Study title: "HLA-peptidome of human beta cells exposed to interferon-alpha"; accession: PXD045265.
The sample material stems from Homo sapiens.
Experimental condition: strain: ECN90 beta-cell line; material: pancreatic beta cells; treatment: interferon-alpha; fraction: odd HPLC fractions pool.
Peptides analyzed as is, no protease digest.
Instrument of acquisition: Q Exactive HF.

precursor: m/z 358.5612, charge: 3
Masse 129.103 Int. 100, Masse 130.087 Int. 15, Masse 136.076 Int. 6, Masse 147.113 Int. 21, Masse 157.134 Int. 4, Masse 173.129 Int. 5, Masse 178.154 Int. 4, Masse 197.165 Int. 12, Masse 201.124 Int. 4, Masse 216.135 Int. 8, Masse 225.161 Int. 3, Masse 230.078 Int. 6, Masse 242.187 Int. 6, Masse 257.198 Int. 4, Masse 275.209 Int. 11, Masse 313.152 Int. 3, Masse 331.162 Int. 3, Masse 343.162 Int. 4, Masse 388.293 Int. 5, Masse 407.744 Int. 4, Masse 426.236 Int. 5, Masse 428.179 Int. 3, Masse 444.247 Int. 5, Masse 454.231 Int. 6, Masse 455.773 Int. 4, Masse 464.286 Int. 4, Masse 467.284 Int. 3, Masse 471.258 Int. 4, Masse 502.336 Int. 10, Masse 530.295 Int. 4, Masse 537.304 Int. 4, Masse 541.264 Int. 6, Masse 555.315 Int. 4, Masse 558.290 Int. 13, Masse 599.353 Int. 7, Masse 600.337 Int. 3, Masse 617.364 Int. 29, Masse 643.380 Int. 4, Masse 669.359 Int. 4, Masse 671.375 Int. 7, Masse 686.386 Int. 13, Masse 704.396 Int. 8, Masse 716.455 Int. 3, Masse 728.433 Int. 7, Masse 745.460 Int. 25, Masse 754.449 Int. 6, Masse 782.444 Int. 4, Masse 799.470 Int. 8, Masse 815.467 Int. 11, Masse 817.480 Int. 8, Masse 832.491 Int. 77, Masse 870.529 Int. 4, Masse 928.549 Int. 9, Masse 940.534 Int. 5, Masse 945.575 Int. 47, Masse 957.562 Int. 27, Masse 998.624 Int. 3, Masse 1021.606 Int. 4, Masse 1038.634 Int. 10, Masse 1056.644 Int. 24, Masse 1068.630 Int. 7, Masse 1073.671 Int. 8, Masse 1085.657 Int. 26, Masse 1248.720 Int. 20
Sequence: KLSKDNLKK
Posterior probability: 99%
PTMs: none; Calculated monoisotopic mass: 1072.6604 Da; Explained intensity: 67%; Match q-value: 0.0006; Source protein: U3 small nucleolar RNA-associated protein 18 homolog (UTP18, Q9Y5J1); Position in protein: 172-180; Protein's organism: Homo sapiens; Order not fixed by the main ion series: none
Explained peaks: y1-H2O at 129.103; y1-NH3 at 130.087; y1 at 147.113; internal LS-CO at 173.129; internal LS at 201.124; internal SK at 216.135; b2-NH3 at 225.161; internal DN at 230.078; b2 at 242.187; y2-H2O at 257.198; y2 at 275.209; internal SKD-H2O at 313.152; internal SKD at 331.162; internal DNL at 343.162; y3 at 388.293; y7-H2O++ at 407.744; internal LSKD at 444.247; b8-NH3++ at 455.773; b8++ at 464.286; internal KDNL at 471.258; y4 at 502.336; b5-NH3 at 555.315; y5-H2O at 599.353; y5-NH3 at 600.337; y5 at 617.364; b6-NH3 at 669.359; b6 at 686.386; y6-NH3 at 728.433; y6 at 745.460; b7-NH3 at 782.444; b7 at 799.470; y7-NH3 at 815.467; y7 at 832.491; y8-NH3 at 928.549; y8 at 945.575; p at 1073.671